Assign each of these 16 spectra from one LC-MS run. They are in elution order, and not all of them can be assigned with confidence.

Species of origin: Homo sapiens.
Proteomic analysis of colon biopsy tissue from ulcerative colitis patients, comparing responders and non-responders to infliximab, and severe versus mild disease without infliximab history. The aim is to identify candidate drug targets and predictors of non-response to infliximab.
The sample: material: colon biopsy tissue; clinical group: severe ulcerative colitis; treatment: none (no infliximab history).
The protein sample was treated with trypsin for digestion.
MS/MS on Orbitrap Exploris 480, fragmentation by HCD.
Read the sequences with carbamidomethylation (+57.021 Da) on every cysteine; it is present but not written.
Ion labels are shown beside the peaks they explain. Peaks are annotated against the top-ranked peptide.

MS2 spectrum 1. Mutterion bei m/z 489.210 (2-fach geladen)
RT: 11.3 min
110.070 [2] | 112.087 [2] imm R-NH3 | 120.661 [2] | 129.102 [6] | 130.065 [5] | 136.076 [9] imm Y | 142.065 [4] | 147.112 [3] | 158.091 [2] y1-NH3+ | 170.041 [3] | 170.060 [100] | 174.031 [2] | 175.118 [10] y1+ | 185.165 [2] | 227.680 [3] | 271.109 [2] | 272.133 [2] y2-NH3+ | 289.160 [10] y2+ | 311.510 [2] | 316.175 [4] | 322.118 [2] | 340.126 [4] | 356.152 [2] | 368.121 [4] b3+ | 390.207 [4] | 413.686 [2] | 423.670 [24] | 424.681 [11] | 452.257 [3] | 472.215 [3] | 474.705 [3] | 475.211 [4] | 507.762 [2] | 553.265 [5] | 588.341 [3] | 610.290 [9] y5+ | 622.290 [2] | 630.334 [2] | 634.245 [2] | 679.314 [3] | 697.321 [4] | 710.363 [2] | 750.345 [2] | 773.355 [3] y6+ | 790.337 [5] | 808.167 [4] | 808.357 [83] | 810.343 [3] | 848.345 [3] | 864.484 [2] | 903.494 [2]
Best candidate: M[Oxidation]GYSSFNR, probability 65% or something unlisted, probability 35%

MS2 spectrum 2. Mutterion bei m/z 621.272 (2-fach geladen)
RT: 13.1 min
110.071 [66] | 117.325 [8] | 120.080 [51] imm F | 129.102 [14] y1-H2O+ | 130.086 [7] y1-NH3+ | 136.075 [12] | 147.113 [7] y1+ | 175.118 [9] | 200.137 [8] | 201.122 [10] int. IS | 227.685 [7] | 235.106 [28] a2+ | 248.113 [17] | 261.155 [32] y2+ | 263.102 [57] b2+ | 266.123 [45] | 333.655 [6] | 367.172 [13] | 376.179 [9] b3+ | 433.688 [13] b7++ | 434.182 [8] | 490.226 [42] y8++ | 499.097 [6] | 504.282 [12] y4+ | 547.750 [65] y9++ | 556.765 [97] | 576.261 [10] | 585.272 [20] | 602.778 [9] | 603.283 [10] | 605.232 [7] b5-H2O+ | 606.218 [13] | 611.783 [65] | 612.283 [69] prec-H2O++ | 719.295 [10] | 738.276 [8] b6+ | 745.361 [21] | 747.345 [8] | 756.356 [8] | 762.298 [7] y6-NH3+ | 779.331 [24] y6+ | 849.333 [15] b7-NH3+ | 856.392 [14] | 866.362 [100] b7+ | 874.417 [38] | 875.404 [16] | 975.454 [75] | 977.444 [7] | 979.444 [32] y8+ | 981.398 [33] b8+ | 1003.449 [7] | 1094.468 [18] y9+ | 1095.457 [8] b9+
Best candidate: FDISCDKDNK, probability 99%

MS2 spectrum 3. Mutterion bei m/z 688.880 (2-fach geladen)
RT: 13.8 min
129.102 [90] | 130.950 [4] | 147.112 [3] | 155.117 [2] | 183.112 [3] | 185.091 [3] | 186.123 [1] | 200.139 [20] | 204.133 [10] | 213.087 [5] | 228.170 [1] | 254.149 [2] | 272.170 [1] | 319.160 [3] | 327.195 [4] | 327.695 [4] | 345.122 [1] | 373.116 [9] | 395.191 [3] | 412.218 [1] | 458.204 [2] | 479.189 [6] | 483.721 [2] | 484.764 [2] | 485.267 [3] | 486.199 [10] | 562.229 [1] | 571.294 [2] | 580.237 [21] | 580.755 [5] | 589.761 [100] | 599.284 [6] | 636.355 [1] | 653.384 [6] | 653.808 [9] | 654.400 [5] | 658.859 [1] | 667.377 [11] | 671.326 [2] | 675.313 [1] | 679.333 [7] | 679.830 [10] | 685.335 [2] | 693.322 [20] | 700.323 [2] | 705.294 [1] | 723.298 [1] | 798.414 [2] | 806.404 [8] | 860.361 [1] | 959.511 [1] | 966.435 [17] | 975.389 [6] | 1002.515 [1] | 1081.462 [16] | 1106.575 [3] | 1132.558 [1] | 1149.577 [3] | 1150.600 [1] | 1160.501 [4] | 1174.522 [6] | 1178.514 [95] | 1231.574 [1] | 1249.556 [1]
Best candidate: none found

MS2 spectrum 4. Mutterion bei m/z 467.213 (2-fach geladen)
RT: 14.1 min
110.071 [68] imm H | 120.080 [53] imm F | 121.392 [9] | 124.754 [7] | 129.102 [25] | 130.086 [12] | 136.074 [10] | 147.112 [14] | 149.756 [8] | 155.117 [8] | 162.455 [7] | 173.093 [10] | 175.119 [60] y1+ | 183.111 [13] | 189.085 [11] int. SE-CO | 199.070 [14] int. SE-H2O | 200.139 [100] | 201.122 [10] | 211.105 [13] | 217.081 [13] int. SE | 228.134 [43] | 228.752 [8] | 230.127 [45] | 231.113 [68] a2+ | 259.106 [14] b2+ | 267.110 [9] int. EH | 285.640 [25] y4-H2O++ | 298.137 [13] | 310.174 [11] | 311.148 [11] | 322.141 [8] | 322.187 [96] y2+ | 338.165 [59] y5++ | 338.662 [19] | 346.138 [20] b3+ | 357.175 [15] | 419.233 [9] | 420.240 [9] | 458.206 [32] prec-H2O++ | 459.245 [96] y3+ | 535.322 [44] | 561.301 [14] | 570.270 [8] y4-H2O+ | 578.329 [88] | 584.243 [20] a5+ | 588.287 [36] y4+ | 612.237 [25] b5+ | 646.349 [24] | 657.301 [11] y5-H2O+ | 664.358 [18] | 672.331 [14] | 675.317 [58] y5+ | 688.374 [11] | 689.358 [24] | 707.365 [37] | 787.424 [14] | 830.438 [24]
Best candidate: [Glu->pyro-Glu]-EFSEHFR, probability 75% or something unlisted, probability 25%

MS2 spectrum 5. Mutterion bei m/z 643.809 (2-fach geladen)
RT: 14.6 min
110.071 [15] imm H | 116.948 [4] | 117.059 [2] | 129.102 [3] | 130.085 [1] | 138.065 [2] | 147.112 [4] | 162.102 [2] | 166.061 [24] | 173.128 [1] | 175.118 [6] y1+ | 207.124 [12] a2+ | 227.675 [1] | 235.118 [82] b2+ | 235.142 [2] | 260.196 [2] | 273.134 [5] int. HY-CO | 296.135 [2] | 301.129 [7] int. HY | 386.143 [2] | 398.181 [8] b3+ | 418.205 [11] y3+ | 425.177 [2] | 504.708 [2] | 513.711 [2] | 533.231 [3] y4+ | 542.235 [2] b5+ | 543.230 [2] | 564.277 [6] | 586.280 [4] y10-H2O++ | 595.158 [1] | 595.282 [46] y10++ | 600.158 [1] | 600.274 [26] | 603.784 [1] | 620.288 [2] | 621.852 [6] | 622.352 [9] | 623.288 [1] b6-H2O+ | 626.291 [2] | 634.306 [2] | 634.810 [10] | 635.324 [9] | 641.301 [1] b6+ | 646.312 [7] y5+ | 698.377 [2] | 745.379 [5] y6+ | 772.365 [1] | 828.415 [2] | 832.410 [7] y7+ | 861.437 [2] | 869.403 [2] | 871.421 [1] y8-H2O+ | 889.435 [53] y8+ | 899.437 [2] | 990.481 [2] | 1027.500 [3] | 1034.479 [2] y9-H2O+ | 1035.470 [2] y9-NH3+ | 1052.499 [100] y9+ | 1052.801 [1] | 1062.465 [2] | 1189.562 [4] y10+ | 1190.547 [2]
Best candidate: PHYGSVLDNER, probability 99%

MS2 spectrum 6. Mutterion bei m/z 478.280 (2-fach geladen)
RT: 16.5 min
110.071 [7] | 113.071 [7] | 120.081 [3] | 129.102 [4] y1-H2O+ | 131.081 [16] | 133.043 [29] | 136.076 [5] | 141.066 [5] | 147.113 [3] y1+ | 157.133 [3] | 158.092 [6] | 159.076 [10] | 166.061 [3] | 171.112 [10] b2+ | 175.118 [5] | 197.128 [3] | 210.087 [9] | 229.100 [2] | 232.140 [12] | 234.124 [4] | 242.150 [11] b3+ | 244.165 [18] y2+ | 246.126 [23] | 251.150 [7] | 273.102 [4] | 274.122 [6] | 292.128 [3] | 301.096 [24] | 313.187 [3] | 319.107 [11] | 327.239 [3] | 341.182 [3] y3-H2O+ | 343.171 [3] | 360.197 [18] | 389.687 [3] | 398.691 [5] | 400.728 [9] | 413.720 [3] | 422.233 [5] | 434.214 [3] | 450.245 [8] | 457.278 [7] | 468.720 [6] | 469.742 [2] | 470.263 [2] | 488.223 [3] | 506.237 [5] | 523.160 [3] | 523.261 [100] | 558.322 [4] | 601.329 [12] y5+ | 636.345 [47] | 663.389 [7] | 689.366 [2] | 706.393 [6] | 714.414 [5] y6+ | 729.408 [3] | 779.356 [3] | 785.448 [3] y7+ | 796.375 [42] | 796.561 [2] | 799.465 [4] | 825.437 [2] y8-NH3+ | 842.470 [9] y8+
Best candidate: LGAIAK[Carbamyl]DPK, probability 40% or something unlisted, probability 60%

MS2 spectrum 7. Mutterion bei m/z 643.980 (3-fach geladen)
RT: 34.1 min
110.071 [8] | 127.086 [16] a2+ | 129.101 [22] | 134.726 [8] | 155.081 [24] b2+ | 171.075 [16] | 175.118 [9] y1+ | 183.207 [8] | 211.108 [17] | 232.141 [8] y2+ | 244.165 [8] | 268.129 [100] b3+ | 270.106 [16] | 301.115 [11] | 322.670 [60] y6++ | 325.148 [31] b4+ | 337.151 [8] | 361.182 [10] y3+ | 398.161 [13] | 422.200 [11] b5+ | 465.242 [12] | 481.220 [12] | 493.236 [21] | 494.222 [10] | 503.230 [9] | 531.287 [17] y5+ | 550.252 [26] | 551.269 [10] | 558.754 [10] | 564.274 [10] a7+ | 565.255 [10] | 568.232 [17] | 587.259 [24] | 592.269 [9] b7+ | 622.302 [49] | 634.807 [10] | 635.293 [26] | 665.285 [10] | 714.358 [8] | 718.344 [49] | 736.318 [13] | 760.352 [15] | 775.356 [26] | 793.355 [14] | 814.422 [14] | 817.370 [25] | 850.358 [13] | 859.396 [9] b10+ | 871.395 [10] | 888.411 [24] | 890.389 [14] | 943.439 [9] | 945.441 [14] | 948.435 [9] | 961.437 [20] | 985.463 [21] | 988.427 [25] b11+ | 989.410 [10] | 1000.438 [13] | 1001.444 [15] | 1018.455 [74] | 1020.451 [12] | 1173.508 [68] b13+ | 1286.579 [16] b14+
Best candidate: GPP[Oxidation]GPP[Oxidation]GPP[Oxidation]GEQGLP[Oxidation]GLEGR, probability 65% or something unlisted, probability 35%

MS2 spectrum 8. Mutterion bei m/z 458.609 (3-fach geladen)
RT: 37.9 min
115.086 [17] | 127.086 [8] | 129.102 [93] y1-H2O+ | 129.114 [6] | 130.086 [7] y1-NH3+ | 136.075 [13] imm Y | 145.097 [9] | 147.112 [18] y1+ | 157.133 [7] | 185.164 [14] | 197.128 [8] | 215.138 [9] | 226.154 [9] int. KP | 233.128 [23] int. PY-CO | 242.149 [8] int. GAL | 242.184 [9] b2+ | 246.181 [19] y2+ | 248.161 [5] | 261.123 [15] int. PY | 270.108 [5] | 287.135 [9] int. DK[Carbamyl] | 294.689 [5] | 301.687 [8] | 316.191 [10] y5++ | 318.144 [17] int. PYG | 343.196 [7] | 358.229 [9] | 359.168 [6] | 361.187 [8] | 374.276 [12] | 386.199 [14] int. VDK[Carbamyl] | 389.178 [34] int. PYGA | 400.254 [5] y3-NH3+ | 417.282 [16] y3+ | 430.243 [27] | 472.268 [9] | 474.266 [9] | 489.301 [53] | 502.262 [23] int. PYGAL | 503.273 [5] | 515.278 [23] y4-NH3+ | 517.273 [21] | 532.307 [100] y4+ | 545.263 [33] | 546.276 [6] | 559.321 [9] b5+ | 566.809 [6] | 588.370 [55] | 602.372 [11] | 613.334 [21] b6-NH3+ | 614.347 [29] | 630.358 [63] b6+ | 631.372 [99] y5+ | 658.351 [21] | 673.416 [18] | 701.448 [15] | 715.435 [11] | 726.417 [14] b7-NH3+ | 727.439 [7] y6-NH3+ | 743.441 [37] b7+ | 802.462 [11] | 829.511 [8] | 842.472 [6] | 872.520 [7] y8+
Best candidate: LKPYGALVDK[Carbamyl]VK, probability 90%

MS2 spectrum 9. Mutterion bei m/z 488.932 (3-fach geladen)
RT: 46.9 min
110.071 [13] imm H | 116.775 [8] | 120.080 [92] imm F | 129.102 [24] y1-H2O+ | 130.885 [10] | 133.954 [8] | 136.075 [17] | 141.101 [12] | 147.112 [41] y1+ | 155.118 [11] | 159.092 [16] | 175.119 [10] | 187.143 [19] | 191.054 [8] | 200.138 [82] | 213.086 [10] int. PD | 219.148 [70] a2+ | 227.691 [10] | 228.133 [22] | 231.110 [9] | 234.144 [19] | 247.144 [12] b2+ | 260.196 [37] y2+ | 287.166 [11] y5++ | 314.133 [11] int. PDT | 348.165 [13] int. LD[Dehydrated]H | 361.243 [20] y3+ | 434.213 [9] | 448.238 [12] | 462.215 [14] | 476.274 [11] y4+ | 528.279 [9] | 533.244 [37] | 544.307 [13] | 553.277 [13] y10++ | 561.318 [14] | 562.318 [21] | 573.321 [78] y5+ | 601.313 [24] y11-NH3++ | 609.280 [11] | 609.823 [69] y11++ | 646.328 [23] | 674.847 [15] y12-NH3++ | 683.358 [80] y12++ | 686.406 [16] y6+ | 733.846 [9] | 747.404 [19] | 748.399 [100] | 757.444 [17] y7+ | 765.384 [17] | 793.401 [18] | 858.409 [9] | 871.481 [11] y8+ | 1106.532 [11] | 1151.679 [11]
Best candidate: VFLD[Dehydrated]HNALPDTLK, probability 85% or something unlisted, probability 15%

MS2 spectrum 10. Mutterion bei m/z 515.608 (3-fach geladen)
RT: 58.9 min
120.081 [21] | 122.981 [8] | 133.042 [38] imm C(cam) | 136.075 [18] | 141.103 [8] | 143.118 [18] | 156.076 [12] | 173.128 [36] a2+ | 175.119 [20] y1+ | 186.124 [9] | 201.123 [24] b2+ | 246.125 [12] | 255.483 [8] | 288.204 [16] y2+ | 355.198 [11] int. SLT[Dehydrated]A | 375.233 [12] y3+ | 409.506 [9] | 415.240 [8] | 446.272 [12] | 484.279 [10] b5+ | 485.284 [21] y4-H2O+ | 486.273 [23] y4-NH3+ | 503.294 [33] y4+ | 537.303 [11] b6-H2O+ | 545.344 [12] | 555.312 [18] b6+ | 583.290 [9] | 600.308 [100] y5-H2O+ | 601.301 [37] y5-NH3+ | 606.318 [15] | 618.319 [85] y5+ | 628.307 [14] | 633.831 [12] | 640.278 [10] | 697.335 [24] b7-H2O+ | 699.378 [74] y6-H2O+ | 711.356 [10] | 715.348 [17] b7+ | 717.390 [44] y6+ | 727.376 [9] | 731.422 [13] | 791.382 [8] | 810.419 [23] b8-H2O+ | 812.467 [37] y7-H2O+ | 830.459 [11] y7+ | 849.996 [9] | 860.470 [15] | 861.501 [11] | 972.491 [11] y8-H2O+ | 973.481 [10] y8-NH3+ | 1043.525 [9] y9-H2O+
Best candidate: VTSLT[Dehydrated]ACLVDQSLR, probability 30% or VTSLTACLVD[Dehydrated]QSLR, probability 30% or VTS[Dehydrated]LTACLVDQSLR, probability 20% or something unlisted, probability 20%
Same sequence; the site is what is uncertain.

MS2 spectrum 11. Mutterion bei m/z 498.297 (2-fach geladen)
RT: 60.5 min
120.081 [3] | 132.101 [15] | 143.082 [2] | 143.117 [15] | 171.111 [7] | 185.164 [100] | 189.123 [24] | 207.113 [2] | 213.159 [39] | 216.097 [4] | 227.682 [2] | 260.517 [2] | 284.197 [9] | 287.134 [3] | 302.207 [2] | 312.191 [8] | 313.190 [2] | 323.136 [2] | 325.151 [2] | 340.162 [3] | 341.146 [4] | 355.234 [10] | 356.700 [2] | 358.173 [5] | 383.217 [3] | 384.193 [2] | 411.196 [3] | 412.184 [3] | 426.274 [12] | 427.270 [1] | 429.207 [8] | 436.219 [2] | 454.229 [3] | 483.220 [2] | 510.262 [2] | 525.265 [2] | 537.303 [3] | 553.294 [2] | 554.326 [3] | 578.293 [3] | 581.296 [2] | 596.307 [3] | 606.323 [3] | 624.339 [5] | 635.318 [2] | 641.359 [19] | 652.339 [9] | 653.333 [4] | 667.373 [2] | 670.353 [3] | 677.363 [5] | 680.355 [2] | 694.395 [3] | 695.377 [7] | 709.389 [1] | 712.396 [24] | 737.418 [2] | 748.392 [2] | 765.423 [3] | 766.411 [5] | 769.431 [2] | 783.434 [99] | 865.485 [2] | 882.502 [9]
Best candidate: no peptide assigned

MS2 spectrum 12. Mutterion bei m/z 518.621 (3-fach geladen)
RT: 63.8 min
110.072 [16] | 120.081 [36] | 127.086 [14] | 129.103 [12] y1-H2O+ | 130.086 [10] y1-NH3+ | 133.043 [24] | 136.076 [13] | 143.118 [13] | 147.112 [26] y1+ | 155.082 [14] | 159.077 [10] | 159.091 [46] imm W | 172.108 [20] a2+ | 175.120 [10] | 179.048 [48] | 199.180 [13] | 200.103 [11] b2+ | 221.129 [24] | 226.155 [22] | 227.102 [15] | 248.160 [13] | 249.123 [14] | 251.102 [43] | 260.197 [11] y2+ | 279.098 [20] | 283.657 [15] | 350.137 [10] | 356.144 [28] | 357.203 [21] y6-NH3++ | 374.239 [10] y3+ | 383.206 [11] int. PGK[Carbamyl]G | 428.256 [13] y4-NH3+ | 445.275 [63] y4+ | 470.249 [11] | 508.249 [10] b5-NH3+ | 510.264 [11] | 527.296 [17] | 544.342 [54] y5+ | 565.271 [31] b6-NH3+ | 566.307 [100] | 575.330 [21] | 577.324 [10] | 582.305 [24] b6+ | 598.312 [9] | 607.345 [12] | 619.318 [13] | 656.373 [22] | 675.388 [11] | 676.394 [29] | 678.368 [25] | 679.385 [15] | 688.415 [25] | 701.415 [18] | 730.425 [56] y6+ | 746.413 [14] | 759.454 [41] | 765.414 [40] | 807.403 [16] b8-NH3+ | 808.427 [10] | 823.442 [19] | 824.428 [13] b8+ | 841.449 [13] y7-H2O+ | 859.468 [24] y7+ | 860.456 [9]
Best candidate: QAPGK[Carbamyl]GLEWVANIK, probability 80% or [Carbamyl]-QAPGKGLEWVANIK, probability 10%
Same sequence; the site is what is uncertain.

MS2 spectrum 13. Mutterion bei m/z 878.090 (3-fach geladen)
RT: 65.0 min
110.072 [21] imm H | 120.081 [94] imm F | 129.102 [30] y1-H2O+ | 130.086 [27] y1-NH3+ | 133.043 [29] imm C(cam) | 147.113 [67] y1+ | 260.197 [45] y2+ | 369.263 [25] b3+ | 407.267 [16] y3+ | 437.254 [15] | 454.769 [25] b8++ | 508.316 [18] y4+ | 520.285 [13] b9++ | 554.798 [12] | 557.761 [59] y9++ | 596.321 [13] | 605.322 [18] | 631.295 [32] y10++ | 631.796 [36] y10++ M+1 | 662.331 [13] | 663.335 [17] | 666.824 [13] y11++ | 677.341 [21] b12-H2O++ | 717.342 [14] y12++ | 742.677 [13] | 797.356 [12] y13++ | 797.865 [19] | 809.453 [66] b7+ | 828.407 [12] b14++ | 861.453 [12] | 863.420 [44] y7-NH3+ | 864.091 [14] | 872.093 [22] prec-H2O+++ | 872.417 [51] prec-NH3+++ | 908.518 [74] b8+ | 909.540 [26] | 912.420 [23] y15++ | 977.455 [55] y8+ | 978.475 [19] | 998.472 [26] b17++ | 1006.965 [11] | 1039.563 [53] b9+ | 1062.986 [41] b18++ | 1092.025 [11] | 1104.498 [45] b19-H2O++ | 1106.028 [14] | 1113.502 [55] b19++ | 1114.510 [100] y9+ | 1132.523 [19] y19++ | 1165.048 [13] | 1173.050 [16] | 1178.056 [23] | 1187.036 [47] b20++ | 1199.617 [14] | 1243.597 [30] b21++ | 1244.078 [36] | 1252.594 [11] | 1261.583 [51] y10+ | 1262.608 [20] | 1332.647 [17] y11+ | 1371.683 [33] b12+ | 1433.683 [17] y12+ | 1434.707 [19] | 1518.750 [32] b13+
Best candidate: LVRPEVDVMCTAFHD[Dehydrated]NEETFLK, probability 50% or LVRPEVDVMCTAFHDNE[Dehydrated]ETFLK, probability 25% or LVRPEVDVMCTAFHDNEE[Dehydrated]TFLK, probability 10%
Same sequence; the site is what is uncertain.

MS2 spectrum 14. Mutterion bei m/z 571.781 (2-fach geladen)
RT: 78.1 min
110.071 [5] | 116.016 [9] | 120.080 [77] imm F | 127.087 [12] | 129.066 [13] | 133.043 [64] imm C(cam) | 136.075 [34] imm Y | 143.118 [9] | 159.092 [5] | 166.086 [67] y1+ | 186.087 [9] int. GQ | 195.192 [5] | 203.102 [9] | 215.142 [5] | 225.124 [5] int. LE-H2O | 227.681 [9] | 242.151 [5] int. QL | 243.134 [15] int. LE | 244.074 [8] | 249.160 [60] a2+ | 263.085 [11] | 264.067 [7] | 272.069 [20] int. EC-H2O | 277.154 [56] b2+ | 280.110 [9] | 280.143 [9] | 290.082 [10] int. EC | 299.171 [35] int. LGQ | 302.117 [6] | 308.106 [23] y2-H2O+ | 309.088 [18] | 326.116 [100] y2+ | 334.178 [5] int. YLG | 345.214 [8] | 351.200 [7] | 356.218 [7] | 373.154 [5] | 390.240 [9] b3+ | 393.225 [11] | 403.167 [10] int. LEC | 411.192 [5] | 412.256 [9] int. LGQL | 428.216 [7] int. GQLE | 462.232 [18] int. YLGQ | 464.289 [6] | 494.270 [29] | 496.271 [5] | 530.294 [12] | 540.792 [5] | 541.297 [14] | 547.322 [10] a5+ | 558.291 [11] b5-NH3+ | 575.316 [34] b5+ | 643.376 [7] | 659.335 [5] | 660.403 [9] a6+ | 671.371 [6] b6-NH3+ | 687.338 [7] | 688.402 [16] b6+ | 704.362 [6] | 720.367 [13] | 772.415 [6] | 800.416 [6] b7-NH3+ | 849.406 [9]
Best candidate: IYLGQLECF, probability 99%

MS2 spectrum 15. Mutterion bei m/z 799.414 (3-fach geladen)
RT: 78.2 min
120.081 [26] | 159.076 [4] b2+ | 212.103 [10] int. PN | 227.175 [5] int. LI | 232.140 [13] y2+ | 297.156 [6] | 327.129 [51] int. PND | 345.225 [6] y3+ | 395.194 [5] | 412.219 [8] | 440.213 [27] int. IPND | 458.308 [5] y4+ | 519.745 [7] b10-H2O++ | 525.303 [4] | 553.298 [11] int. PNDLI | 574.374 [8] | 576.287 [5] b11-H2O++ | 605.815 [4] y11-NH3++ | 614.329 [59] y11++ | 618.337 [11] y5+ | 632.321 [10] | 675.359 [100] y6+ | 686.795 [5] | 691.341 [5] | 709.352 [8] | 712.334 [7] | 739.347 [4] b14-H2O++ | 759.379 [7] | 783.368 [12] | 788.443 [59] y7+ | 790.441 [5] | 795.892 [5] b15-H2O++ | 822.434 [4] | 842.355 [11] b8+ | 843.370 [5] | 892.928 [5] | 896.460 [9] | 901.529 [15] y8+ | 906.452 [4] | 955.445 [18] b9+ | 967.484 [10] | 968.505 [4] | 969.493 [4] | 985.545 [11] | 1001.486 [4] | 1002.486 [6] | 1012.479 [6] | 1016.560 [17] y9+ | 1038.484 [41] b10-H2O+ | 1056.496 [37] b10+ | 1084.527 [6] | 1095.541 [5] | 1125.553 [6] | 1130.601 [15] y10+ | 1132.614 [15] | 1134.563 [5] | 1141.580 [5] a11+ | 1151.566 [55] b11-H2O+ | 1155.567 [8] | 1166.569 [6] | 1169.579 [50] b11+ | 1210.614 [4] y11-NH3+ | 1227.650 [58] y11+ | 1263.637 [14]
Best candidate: SAQTTSHELTIPNDLIGCIIGR, probability 99%

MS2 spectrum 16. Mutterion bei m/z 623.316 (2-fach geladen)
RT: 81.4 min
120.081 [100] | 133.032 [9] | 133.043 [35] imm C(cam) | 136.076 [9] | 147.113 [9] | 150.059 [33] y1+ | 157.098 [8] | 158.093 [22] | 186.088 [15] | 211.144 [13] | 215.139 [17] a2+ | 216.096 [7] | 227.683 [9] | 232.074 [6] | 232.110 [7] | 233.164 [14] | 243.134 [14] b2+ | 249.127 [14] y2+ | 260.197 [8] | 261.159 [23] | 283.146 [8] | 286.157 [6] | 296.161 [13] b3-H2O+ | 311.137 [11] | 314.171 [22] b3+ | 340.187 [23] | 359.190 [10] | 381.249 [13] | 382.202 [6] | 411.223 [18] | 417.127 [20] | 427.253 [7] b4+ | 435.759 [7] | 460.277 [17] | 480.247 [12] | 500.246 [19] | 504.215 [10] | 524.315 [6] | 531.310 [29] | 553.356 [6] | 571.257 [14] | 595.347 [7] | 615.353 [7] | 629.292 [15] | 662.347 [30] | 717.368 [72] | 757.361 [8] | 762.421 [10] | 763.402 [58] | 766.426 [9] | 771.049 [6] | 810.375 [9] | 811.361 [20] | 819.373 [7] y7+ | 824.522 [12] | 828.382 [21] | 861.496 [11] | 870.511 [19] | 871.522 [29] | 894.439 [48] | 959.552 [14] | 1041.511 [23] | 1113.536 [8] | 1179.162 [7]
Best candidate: EIALPIEACVM, probability 90%